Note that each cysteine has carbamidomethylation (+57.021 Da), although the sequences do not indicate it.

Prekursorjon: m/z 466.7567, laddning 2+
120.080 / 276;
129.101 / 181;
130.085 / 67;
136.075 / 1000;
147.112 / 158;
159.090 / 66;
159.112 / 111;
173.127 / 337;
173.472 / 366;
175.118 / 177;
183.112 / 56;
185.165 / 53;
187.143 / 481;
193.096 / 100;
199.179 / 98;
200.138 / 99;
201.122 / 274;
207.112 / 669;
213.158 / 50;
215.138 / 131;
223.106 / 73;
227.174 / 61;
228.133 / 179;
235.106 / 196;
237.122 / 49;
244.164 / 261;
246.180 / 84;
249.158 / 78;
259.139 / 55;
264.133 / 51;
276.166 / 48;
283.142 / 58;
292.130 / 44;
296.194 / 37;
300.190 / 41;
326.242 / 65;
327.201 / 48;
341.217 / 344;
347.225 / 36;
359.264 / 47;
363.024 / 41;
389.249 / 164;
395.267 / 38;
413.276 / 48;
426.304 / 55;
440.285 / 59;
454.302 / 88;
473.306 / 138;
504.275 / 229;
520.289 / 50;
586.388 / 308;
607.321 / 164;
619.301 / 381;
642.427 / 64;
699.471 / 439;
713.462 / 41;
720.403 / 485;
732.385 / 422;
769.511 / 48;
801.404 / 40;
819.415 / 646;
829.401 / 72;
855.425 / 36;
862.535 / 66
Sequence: LSLDDLTR
Match confidence: confident, 99%
Formula: C39H69N11O15; Calculated mass: 931.4975 Da; Cleavages seen: 7 of 7; Precursor neutral mass: 931.499 Da; Order not shown by the fragments: none
Identified fragments: 173.13 a2; 175.12 y1; 183.11 b2-H2O; 201.12 b2; 259.14 y2-NH3; 276.17 y2; 296.19 b3-H2O; 389.25 y3; 504.28 y4; 619.30 y5; 732.39 y6; 801.40 y7-H2O; 819.42 y7

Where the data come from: Organism: Labeo rohita. Sample details: material: intestine tissue; treatment: vehicle (PBS injection); time: 48 hours post infection. Digest: trypsin. Spectra from Orbitrap Fusion, fragmentation method HCD.